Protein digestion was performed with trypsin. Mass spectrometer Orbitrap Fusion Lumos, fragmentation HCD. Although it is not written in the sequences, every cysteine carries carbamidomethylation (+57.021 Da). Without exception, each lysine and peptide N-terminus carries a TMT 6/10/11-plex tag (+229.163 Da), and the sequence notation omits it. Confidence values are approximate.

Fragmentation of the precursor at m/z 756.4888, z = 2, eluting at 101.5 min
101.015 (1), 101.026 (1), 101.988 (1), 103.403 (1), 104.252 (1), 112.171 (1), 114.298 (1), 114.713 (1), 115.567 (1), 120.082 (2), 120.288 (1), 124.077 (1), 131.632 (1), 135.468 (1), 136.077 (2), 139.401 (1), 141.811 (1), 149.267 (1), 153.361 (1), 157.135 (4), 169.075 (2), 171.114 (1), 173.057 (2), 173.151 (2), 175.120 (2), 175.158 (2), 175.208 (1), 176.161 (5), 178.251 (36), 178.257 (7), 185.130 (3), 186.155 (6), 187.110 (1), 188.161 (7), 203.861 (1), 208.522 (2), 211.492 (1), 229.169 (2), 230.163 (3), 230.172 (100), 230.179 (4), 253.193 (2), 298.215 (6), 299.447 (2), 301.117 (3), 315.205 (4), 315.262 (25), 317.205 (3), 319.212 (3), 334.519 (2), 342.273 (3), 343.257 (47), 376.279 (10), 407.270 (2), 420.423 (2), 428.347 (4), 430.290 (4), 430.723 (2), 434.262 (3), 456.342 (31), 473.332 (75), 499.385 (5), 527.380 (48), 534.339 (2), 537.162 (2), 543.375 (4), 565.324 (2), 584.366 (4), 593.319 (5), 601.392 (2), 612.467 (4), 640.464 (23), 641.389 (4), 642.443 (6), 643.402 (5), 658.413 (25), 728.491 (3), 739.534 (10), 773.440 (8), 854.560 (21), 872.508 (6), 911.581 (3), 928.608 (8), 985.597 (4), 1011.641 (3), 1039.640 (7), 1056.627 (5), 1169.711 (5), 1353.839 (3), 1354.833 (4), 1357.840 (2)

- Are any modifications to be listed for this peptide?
  No, none.

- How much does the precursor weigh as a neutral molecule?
  Neutral mass = 2 × (m/z − 1.00728) = 1510.963 Da.

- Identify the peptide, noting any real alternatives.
  ILALVDGQPK (very high, 99%)

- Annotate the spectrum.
  230.17 intact tag | 473.33 y2 | 527.38 b3 | 343.26 b1 | 456.34 b2 | 658.41 y4 | 315.26 a1 | 640.46 b4 | 854.56 b6 | 376.28 y1 | 739.53 b5 | 773.44 y5 | 1039.64 b8 | 872.51 y6 | 298.22 int LAL | 1169.71 y9 | 499.39 a3 | 1056.63 y8 | 428.35 a2 | 985.60 y7 | 612.47 a4 | 584.37 y3-NH3 | 641.39 y4-NH3 | 157.14 int LA-CO | 911.58 b7 | 185.13 int LA | 1011.64 a8 | 301.12 int DGQ | 601.39 y3 | 173.06 int DG

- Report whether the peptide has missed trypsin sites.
  The peptide contains none.